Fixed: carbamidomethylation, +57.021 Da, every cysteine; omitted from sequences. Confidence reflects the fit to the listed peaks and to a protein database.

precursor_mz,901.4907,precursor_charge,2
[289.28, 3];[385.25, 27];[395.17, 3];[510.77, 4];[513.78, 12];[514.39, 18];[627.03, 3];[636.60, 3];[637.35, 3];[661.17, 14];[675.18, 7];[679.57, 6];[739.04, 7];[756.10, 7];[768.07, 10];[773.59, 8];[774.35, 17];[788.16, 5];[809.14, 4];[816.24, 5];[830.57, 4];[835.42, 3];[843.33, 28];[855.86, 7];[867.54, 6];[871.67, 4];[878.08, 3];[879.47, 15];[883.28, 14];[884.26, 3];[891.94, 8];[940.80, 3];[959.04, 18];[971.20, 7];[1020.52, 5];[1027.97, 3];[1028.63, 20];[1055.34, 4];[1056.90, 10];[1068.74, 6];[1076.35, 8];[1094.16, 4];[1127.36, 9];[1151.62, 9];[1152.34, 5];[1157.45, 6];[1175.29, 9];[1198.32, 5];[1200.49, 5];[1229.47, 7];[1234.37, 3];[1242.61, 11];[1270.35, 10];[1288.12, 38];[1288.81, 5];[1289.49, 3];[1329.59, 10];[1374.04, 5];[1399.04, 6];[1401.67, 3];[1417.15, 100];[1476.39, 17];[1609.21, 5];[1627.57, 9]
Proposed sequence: ILVFSDVGQSELEPIR
Conf.: firm
Modifications: none
Molecular formula: C81H132N20O26
Intensity explained: 30%
Bond coverage: 10 of 15
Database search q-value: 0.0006
Protein match: Cof subfamily protein (Haloacid dehalogenase superfamily)/HAD superfamily hydrolase (TIGR01484 family) (C8U37_12317, A0A2T5IBP5)
Residues: 171-186
Taxon: Trichococcus patagoniensis
Assignments:
- y3, 385.25
- y4, 514.39
- b6, 675.18
- b7, 774.35
- y7, 843.33
- y9 or b10-H2O, 1028.63
- y10, 1127.36
- b11-H2O, 1157.45
- b11, 1175.29
- y11, 1242.61
- y12, 1329.59
- y13, 1476.39
- b15, 1627.57

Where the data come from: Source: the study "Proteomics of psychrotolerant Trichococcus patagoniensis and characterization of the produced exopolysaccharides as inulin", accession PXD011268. The sample under study is from Trichococcus patagoniensis. Sample details: strain: DSM 18806T; material: cells; treatment: growth at 0 °C; extract: French press lysate, in-gel tryptic digest; fraction: gel slice d. Protease: trypsin. Spectra were recorded on LTQ Orbitrap using CID fragmentation. MS2 resolution: low (0.5 m/z tolerance).